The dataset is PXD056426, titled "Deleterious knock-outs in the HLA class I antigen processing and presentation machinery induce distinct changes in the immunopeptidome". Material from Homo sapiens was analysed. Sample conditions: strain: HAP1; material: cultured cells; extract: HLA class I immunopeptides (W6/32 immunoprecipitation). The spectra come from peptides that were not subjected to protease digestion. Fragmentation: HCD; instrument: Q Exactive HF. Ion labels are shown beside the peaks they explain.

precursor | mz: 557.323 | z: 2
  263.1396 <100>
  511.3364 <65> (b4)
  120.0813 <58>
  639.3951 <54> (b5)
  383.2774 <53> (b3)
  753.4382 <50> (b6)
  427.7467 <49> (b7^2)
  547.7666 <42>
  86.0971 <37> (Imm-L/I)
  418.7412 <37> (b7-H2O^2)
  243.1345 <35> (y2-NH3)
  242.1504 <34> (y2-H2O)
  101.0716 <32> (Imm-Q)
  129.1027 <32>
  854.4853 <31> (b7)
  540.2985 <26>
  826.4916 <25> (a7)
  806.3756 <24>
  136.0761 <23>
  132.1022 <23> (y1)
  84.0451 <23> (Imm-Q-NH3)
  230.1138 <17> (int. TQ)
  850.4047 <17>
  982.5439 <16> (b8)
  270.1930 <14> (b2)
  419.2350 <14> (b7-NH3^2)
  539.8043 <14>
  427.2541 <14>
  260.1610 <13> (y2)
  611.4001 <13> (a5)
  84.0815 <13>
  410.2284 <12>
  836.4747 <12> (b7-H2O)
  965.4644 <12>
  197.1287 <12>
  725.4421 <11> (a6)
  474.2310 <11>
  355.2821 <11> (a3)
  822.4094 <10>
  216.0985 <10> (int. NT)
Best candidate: RLLQQNTQL, probability 0.99
Formula: C47H84N16O15; Matched intensity: 62%; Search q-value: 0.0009; Protein match: Transcription factor AP-4 (TFAP4, Q01664); Observed mass: 1112.631 Da